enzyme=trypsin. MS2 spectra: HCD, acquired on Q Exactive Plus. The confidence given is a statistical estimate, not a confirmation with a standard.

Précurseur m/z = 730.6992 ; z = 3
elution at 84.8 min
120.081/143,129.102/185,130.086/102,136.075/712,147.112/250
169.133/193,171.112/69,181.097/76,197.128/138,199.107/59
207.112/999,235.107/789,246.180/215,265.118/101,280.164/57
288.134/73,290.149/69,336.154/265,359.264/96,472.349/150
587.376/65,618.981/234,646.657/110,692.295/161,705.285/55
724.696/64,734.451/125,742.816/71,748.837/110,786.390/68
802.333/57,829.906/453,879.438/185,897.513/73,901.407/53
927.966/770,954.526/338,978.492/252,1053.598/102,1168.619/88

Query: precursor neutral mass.
(m/z − 1.00728) × 3 = 2189.076 Da.

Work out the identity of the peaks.
m/z 147.112: y1 +K
m/z 246.180: y2 +V
m/z 359.264: y3 +L
m/z 472.349: y4 +L
m/z 587.376: y5 +D
m/z 897.513: y7 +YF
m/z 954.526: y8 +G
m/z 1053.598: y9 +V
m/z 1168.619: y10 +D
m/z 786.390: y13^2 +C[Carbamidomethyl]DK
m/z 829.906: y14^2 +S
m/z 879.438: y15^2 +V
m/z 927.966: y16^2 +P
m/z 618.981: y16^3
m/z 978.492: y17^2 +T
m/z 235.107: b2 +AY
m/z 336.154: b3 +T
m/z 129.102: y1-H2O
m/z 130.086: y1-NH3
m/z 207.112: a2
m/z 724.696: prec-H2O^3
m/z 169.133: internal-PV-CO
m/z 171.112: internal-TP-CO
m/z 181.097: internal-TP-H2O
m/z 197.128: internal-PV
m/z 199.107: internal-TP
m/z 265.118: internal-YT
m/z 120.081: F immonium
m/z 136.075: Y immonium

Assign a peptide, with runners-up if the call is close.
1. AYTPVSC[Carbamidomethyl]DKDVGYFDLLVK 0.99